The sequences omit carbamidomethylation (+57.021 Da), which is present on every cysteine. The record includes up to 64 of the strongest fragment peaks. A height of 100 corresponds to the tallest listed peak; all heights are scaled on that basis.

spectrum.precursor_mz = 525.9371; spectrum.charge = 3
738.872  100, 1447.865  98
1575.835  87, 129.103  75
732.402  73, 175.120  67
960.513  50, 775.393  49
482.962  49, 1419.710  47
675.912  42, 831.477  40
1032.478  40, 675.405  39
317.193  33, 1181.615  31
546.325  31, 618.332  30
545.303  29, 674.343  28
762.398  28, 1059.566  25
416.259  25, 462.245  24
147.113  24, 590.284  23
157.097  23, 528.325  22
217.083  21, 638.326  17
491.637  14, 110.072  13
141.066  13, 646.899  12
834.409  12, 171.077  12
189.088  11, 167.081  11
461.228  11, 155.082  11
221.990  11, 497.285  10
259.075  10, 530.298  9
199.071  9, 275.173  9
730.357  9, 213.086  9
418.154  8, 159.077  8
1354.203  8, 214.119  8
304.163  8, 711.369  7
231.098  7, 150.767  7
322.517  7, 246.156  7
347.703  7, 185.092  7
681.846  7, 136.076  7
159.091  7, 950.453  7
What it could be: {"VGGSSEVEVGEKKDR": "99%"}
Chemical formula: C64H110N20O26
Theoretical neutral mass: 1574.7900 Da
Intensity explained: 36%
Observed mass: 1574.789 Da
Peak annotations:
a2 129.103
b2 157.097
y1 175.120
b3 214.119
y4-H2O 528.325
y9++ 530.298
y11++ 638.326
y12++ 681.846
y14-NH3++ 730.357
y6 732.402
y14++ 738.872
y7 831.477
y8 960.513
y9 1059.566
y13 1419.710

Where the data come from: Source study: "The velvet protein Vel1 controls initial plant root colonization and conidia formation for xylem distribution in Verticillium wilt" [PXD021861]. Organism(s): Verticillium dahliae JR2. Recorded for this sample: strain: JR2; material: mycelium; medium: potato dextrose medium; time: 72 h growth; extract: GFP-Trap affinity pull-down. Proteolytic enzyme: trypsin. Instrument used: Q Exactive HF. Note that fragments of known charge are reported as if singly charged.